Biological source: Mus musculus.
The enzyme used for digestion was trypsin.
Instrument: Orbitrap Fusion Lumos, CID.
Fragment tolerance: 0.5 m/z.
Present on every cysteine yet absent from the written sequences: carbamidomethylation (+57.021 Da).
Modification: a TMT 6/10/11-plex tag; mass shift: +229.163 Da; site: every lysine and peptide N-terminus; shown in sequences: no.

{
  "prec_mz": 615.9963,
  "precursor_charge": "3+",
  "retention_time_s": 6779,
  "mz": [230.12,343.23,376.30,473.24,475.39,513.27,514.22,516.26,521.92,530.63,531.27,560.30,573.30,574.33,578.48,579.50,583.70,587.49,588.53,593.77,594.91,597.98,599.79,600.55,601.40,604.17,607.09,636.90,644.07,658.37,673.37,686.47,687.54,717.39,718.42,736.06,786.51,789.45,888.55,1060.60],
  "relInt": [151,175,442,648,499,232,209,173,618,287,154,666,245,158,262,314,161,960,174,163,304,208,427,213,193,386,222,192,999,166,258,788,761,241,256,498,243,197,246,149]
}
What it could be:
1. EIETQTELLSPGSGR (confidence 99%)
Mods: only the fixed ones; Monoisotopic mass: 1844.9683 Da; Precursor mass error: -0.6 ppm; Explained intensity: 42%; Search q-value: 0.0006; Protein's organism: Mus musculus; Neutral mass: 1844.967 Da
Marked peaks: 644.07 -> b9^2+, 587.49 -> b8^2+, 560.30 -> y6, 473.24 -> y5, 521.92 -> b7-18^2+, 736.06 -> b11^2+, 376.30 -> y4, 578.48 -> b8-18^2+, 673.37 -> y7, 786.51 -> y8, 1060.60 -> b7